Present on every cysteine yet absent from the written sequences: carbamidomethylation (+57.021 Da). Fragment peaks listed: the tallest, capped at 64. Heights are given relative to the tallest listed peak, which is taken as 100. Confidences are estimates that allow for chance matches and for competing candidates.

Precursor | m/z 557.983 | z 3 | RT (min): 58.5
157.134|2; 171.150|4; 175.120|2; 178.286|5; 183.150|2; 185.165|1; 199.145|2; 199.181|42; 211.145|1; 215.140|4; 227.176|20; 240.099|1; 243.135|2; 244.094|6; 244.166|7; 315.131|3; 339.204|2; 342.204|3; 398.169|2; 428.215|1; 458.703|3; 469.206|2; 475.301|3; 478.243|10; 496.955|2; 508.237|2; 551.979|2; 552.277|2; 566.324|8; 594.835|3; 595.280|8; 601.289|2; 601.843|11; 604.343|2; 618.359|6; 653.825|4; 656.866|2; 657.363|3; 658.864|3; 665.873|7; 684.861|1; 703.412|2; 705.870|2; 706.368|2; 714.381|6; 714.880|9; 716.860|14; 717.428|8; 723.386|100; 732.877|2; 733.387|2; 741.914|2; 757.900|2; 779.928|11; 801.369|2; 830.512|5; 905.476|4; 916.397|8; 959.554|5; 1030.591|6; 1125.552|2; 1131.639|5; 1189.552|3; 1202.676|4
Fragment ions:
- 175.120: y1 +R
- 475.301: y4 +TAK
- 618.359: y5 +E(me)
- 717.428: y6 +V
- 830.512: y7 +I
- 959.554: y8 +E
- 1030.591: y9 +A
- 1131.639: y10 +T
- 566.324: y10^2
- 1202.676: y11 +A
- 601.843: y11^2
- 665.873: y12^2 +Q
- 723.386: y13^2 +D
- 779.928: y14^2 +I
- 227.176: b2 +LI
- 342.204: b3 +D
- 656.866: y12-H2O^2
- 657.363: y12-NH3^2
- 714.381: y13-H2O^2
- 199.181: a2
- 551.979: precursor-H2O^3
- 215.140: internal EI-CO
- 243.135: internal EI
- 244.094: internal DQ
- 315.131: internal DQA
- 428.215: internal IDQA
- 714.880: y13-H2O^2 M+1
Possible sequences:
#1 LIDQATAEIVE(me)TAKR - 0.85
Molecular formula: C72H126N20O25; Monoisotopic mass: 1670.9203 Da; Protein match: Small ribosomal subunit protein uS10 (rpsJ, P0A7R7); Position in protein: 17-31; Measured neutral mass: 1670.927 Da; Residues the ladder does not order: T12-K14

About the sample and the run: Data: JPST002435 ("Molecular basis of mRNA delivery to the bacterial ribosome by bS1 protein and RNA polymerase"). Taxon: Escherichia coli. Sample conditions: fraction: peptide SEC fraction 10. Protein digestion was performed with trypsin. Note that the data were acquired on Orbitrap Fusion Lumos with HCD fragmentation.